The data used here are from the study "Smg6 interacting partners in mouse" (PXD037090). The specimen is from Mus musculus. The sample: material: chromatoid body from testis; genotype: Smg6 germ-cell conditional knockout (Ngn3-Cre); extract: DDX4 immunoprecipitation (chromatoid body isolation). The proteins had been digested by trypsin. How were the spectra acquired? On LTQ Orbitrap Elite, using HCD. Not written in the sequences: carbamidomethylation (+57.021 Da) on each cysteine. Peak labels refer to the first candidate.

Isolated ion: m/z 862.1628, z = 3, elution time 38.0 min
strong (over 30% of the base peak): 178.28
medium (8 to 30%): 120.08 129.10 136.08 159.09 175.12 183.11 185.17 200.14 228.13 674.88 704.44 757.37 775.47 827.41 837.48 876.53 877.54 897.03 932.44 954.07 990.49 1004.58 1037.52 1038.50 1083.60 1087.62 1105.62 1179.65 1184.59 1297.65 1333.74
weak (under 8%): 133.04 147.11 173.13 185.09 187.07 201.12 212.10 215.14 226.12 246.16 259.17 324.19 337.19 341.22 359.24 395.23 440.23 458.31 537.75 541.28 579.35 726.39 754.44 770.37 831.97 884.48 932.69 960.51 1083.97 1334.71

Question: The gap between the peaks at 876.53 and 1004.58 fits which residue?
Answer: Observed difference: 128.05. Matching residue: glutamine (Q). Residue mass: 128.06.

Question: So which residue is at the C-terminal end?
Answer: R (arginine).

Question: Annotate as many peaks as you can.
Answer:
876.53  y8
120.08  imm F
1105.62  y10
775.47  y7
1004.58  y9
228.13  b2
704.44  y6
200.14  a2
1087.62  y10-H2O
175.12  y1
1333.74  y12
674.88  b13-H2O^2
359.24  y3
579.35  b6-NH3
458.31  y4
395.23  b4-NH3
341.22  b3
246.16  y2
324.19  b3-NH3

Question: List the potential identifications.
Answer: QVLAAIVEKEAVDLTQTAFVVIAR (confidence 99%)

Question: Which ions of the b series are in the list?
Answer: b2 and b3.